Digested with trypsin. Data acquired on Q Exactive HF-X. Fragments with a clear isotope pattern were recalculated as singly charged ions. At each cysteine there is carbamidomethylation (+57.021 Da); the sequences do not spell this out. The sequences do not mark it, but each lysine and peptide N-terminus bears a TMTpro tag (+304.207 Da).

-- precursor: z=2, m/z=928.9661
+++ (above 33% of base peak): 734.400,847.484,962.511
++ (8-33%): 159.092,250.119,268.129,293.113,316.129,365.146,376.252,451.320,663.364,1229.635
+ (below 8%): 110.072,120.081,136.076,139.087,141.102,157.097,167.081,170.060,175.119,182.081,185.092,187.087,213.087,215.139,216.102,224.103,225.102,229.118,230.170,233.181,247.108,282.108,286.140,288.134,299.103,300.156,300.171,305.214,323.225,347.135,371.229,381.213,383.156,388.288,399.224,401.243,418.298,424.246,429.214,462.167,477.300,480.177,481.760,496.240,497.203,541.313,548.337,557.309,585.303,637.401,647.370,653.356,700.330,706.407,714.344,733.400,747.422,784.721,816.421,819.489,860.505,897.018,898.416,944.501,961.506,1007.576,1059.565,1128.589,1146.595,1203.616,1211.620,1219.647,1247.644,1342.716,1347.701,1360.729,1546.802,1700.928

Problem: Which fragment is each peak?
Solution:
ion	m/z
imm. Y	136.076
internal PS-CO	157.097
imm. W	159.092
internal PS-H2O	167.081
y1	182.081
internal PS	185.092
internal DP	213.087
internal TL	215.139
internal ID	229.118
internal PST-H2O	268.129
internal PST	286.140
internal WE-CO	288.134
y2-H2O	293.113
internal DAI	300.156
internal LW	300.171
whole tag	305.214
internal WE	316.129
b1	376.252
internal PSTL	399.224
internal LWE	429.214
b2	477.300
y3	497.203
b3	548.337
internal PSTLW	585.303
b4	663.364
a5	706.407
internal PSTLWE	714.344
b5	734.400
a6	819.489
b6	847.484
b7-H2O	944.501
b7	962.511
b8	1059.565
b9-H2O	1128.589
b9	1146.595
a10	1219.647
b10-H2O	1229.635
b10	1247.644
b11-H2O	1342.716
b11	1360.729
b12	1546.802

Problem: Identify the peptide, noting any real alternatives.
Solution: ATADAIDPSTLWEY 99%

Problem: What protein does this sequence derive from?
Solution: Fascin (LOC103050661, A0A9F5IX85), residues 387 to 400.

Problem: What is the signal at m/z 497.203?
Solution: The signal at m/z 497.203 corresponds to y3, namely the last 3 residues (WEY), charge 1+.

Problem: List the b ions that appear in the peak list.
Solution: b1, b2, b3, b4, b5, b6, b7, b8, b9, b10, b11 and b12.